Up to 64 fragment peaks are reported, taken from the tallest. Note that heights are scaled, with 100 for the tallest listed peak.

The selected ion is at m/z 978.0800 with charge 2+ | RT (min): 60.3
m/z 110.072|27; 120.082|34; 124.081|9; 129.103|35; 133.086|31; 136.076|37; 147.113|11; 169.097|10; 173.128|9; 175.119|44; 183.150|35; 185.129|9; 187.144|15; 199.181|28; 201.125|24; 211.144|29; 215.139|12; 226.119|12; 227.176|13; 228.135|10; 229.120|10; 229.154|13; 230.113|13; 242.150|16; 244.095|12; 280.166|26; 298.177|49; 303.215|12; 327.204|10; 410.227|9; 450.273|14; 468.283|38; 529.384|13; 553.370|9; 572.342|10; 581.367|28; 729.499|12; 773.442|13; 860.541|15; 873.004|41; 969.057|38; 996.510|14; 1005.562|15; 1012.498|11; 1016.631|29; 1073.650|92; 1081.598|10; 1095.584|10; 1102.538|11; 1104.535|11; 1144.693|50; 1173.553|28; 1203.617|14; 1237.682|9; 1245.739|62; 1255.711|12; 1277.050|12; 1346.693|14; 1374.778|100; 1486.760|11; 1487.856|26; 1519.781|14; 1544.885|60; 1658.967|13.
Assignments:
* 175.119 = y1
* 303.215 = y2
* 529.384 = y4
* 729.499 = y6
* 860.541 = y7
* 1016.631 = y9
* 1073.650 = y10
* 1144.693 = y11
* 1245.739 = y12
* 1374.778 = y13
* 1487.856 = y14
* 1544.885 = y15
* 873.004 = y17(2+)
* 211.144 = b2
* 298.177 = b3
* 468.283 = b5
* 581.367 = b6
* 280.166 = b3-H2O
* 450.273 = b5-H2O
* 183.150 = a2
* 553.370 = a6
* 173.128 = int LS-CO
* 199.181 = int LI-CO
* 201.125 = int LS
* 227.176 = int LI
* 230.113 = int TAG
Candidates, best first:
#1 PLSLGIETAGGVMTVLIKR (confidence 90%)
Formula: C87H155N23O25S; Calculated monoisotopic mass: 1954.1285 Da; Error: +8.7 ppm; Intensity explained: 60%; Bonds covered: 14 of 18; Taxon: Homo sapiens; Neutral mass: 1954.145 Da; Residues whose order the peaks leave open: P1-L2, G11-V12, T14-V15

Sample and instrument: Source organism: Homo sapiens. Dissociation method: HCD.